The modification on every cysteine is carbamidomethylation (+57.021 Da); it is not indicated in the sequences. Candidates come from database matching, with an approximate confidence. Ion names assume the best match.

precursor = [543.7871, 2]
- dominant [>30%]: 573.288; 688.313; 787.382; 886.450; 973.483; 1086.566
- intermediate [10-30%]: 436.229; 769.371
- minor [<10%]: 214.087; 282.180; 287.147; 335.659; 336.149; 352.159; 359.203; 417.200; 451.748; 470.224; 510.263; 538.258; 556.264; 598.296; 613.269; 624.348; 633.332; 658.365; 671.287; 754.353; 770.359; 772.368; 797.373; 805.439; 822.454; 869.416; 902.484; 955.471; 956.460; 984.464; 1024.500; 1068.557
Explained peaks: [(436.229, "y3+"), (573.288, "y4+"), (287.147, "y4++"), (688.313, "y5+"), (787.382, "y6+"), (886.450, "y7+"), (973.483, "y8+"), (556.264, "y4-NH3+"), (671.287, "y5-NH3+"), (335.659, "y5-H2O++"), (336.149, "y5-NH3++"), (769.371, "y6-H2O+"), (770.359, "y6-NH3+"), (869.416, "y7-NH3+"), (955.471, "y8-H2O+"), (956.460, "y8-NH3+"), (282.180, "b3-H2O+"), (633.332, "b6-H2O+"), (1086.566, "prec+"), (352.159, "internal-VDH")]
Peptide: LSVVDHFNR
Probability correct: 0.99
Matched intensity: 90%
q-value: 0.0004
Protein: 26S proteasome non-ATPase regulatory subunit 7 (Psmd7, P26516)
Protein's organism: Mus musculus
Cleavage: one end was not made by the enzyme
Stretches of unproven order: F7-R9

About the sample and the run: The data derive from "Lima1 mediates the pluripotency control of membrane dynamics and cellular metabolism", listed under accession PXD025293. The sample originates from Mus musculus. Sample conditions: treatment: proximity-dependent biotinylation of Lima1 interactors; extract: anti-biotin antibody enrichment of biotinylated peptides. Enzymatic digestion was performed using trypsin. Spectrometer: timsTOF Pro. Note that fragments of known charge are reported as if singly charged.